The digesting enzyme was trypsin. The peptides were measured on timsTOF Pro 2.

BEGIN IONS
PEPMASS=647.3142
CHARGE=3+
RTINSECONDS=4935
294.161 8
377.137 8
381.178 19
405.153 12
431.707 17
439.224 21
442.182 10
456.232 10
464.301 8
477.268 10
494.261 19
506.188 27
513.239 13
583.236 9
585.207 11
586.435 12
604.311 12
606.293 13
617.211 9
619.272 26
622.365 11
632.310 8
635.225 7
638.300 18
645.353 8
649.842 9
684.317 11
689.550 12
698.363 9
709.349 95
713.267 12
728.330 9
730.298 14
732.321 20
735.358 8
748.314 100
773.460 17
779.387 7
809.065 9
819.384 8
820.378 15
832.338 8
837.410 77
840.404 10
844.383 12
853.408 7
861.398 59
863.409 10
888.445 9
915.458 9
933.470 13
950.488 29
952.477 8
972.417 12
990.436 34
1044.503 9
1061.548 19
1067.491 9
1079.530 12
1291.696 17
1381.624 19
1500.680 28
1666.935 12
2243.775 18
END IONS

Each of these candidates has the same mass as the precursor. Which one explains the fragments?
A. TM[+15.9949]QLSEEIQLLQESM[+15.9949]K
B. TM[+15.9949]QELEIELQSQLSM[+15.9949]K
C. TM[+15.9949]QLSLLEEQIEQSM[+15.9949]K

Chosen: B (TM[+15.9949]QELEIELQSQLSM[+15.9949]K). Matching b and y ions: 1 for A, 11 for B and 1 for C.

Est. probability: 99%
Ions assigned: 381.178 [y3], 494.261 [y4], 709.349 [y6], 837.410 [y7], 950.488 [y8], 1079.530 [y9], 506.188 [b4], 619.272 [b5], 748.314 [b6], 861.398 [b7], 990.436 [b8], 604.311 [y5-H2O], 645.353 [y6-CH4SO], 820.378 [y7-NH3], 933.470 [y8-NH3], 684.317 [b6-CH4SO], 730.298 [b6-H2O], 972.417 [b8-H2O]